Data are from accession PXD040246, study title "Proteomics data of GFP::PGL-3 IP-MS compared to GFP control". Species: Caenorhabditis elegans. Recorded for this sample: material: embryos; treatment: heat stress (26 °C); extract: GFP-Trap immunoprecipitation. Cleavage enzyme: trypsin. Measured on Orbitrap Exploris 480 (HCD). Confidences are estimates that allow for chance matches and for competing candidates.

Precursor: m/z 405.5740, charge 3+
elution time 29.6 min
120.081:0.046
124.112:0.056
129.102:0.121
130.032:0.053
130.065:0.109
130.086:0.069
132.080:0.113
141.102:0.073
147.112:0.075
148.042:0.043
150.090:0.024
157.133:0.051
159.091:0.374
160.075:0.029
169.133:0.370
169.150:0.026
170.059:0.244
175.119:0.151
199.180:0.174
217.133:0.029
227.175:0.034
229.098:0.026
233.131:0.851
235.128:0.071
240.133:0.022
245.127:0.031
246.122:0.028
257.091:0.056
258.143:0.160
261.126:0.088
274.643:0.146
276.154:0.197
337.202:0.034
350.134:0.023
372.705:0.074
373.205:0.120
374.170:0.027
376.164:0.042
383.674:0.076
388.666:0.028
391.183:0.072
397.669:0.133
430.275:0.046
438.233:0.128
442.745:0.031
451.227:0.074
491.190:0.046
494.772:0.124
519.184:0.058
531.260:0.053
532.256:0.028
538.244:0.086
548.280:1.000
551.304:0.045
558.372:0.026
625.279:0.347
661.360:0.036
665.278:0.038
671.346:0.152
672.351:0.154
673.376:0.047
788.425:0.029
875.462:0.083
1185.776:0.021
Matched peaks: y1 (175.12), a2 (199.18), b2 (227.18), y6++ (337.20), y4 (430.28), y8++ (438.23), y9++ (494.77), y5 (558.37), y7 (788.43), y8 (875.46)
Candidate: LLLSDDKAAIR (90%)
Mods: none
Error: -2.4 ppm
Share of listed intensity explained: 11%
Bonds covered: 7 of 10
Protein's organism: Caenorhabditis elegans
Neutral mass: 1213.700 Da
Order not shown by the fragments: A8-I10